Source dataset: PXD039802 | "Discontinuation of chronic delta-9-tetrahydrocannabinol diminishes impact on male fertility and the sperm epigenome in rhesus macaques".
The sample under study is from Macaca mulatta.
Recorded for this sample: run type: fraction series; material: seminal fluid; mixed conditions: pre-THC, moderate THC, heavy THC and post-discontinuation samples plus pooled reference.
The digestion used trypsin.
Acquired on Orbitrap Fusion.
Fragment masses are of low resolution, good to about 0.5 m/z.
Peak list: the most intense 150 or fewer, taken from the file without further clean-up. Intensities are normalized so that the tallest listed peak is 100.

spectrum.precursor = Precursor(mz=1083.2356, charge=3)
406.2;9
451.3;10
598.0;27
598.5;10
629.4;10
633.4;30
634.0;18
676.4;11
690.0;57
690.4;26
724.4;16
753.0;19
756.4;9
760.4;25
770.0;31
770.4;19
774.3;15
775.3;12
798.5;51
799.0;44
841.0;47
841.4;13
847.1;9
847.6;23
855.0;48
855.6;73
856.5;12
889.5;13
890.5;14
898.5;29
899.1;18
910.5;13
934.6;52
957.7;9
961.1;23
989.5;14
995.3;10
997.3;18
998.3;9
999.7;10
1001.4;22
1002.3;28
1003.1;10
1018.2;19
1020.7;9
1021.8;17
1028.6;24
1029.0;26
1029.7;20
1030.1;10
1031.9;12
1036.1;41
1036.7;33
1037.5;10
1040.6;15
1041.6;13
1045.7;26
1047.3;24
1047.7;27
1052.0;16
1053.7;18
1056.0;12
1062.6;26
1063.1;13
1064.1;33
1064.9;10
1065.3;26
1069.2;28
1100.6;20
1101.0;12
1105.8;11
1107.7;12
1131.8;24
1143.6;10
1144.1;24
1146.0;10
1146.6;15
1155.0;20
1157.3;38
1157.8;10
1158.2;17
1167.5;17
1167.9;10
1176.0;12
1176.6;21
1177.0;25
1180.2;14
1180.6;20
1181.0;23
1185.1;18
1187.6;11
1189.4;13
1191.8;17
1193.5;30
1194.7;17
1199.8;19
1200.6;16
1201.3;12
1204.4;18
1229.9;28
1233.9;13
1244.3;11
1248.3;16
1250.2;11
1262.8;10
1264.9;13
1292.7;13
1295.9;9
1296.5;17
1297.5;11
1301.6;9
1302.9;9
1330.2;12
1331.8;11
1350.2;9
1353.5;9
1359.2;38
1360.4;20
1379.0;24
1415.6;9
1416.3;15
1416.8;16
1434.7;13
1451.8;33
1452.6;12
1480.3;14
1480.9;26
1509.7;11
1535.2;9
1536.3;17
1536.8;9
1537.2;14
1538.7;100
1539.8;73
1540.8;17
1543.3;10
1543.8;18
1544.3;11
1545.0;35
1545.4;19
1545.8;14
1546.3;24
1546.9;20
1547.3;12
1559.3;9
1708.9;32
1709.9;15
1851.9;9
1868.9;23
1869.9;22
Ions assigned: 406.2 = b1, 598.0 = b5(2+), 629.4 = y5, 633.4 = b6(2+), 690.0 = b7(2+), 760.4 = y6, 770.0 = y13(2+) or b8(2+), 798.5 = b9(2+), 847.6 = y7, 855.0 = y15(2+) or b10(2+), 898.5 = b11(2+), 934.6 = y8, 1036.1 = b13(2+), 1047.7 = y9, 1100.6 = b14(2+), 1157.3 = b15(2+), 1176.6 = y10, 1244.3 = b17(2+), 1359.2 = b19(2+), 1379.0 = b7, 1451.8 = y12, 1480.3 = b21(2+), 1536.8 = b22(2+), 1538.7 = y13, 1539.8 = y13+i, 1708.9 = y15 or b10, 1868.9 = y16, 1869.9 = y16+i
Peptide: [+304.2071]-TK[+304.2071]DLQAIC[+57.0215]GISC[+57.0215]DELSSMVLELR at M+1 (confidence 70%); alternatively [+304.2071]-TK[+304.2071]DLQ[+0.9840]AIC[+57.0215]GISC[+57.0215]DELSSMVLELR (confidence 10%); alternatively none of these (confidence 20%)